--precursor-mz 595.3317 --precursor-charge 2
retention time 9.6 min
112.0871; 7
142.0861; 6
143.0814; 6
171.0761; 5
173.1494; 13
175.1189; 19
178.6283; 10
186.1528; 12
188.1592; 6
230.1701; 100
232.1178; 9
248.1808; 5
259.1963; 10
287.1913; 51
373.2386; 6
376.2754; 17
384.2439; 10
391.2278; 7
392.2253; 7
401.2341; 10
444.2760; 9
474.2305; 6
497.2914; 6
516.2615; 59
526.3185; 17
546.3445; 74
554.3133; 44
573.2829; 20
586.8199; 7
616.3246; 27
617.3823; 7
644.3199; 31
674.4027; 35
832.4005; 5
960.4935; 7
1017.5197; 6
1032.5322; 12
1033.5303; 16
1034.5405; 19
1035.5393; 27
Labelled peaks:
internal-P[Oxidation]G-28: 143.0814
internal-P[Oxidation]G: 171.0761
intact tag: 230.1701
a1: 259.1963
b1: 287.1913
a2: 373.2386
y1: 376.2754
b2: 401.2341
b3: 516.2615
y3: 546.3445
b4: 573.2829
precursor-17(2+): 586.8199
a5: 616.3246
y4: 617.3823
b5: 644.3199
y5: 674.4027
Call: [TMT6plex]-GNDGAP[Oxidation]GK[TMT6plex]
Probability: 0.75
Neutral mass: 1188.649 Da

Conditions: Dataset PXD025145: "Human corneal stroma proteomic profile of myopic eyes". The analysed material came from Homo sapiens. Sample conditions: run type: fraction series; material: corneal stroma tissue (surgical lenticule); clinical group: myopia; tmt channels: low myopia (3 pools) and high myopia (3 pools); fraction: fraction 2. Protease for the digest: trypsin. Instrument: Q Exactive (fragmentation by HCD).